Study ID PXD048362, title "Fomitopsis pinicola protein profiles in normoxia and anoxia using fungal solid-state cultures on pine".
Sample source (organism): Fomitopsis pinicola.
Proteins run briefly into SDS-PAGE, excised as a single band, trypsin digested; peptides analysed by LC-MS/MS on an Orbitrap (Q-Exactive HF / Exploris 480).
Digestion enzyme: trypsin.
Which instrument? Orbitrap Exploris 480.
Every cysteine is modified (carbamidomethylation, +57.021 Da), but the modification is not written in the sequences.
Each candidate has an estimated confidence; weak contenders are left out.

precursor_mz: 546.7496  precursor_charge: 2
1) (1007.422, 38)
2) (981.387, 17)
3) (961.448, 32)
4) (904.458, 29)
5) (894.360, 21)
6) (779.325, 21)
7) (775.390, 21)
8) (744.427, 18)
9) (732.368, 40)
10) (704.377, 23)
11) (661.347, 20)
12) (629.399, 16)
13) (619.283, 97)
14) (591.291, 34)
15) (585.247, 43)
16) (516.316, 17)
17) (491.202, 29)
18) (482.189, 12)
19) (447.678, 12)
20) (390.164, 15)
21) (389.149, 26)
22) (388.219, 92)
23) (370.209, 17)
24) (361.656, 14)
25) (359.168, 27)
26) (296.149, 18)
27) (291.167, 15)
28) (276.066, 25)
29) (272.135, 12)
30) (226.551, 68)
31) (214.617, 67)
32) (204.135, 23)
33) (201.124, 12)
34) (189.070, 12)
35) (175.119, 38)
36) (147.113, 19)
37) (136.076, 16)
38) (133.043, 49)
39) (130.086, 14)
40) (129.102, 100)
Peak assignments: y_1 175.119, b_2 189.070, y_6 661.347, y_7 775.390, y_9 961.448
First choice: MGENGLNAMR
Reliability: 0.90
Mods: none
Molecular formula: C42H73N15O15S2
Calculated mass: 1091.4852 Da
Mass error: -0.5 ppm
Cleavages seen: 5 of 9
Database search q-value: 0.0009
Probably mixed in: DRSPYLCDLKPSGK (3+, m/z 545.94): y_1 147.113, y_2 204.135, b_2 272.135, y_3 291.167, b_3 359.168, y_4 388.219, y_5 516.316, b_5 619.283, y_6 629.399, b_6 732.368, y_7 744.427, y_8 904.458, b_8 1007.422